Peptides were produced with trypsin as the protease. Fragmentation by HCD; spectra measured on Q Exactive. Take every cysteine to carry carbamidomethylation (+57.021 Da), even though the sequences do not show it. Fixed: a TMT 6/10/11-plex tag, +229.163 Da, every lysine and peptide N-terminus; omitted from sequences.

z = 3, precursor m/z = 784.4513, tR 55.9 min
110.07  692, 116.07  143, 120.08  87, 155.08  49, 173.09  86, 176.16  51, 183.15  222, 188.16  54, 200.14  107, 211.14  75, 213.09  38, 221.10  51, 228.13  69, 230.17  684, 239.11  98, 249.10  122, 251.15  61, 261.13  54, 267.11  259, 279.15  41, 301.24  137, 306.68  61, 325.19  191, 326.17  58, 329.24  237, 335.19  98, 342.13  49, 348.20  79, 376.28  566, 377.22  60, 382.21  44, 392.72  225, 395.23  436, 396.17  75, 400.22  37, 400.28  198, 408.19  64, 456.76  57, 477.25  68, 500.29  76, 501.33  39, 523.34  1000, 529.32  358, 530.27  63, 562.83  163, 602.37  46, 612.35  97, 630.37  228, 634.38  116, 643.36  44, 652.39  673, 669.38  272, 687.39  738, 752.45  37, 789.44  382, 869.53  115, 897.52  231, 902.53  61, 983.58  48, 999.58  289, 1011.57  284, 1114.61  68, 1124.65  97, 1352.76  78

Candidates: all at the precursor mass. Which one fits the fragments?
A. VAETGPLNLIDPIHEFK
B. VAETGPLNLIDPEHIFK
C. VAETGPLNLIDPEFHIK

A
Matched b and y ions: 18 for A, 15 for B and 14 for C.

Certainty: 99%
Peak assignments:
376.28 → y1
523.34 → y2
652.39 → y3
789.44 → y4
395.23 → y4 2+
902.53 → y5
999.58 → y6
500.29 → y6 2+
1114.61 → y7
329.24 → b1
400.28 → b2
529.32 → b3
630.37 → b4
687.39 → b5
897.52 → b7
1011.57 → b8
1124.65 → b9
1352.76 → b11
634.38 → y3-H2O
612.35 → b4-H2O
669.38 → b5-H2O
301.24 → a1
501.33 → a3
602.37 → a4
869.53 → a7
983.58 → a8
155.08 → int(GP)
183.15 → int(PL-CO)
200.14 → int(LN-CO)
211.14 → int(PL)
213.09 → int(DP)
228.13 → int(LN)
239.11 → int(HE-CO)
249.10 → int(HE-H2O)
251.15 → int(IH)
267.11 → int(HE)
325.19 → int(PLN)
326.17 → int(IDP)
348.20 → int(PIH)
382.21 → int(GPLN)
477.25 → int(PIHE)
110.07 → imm. H
120.08 → imm. F
230.17 → whole tag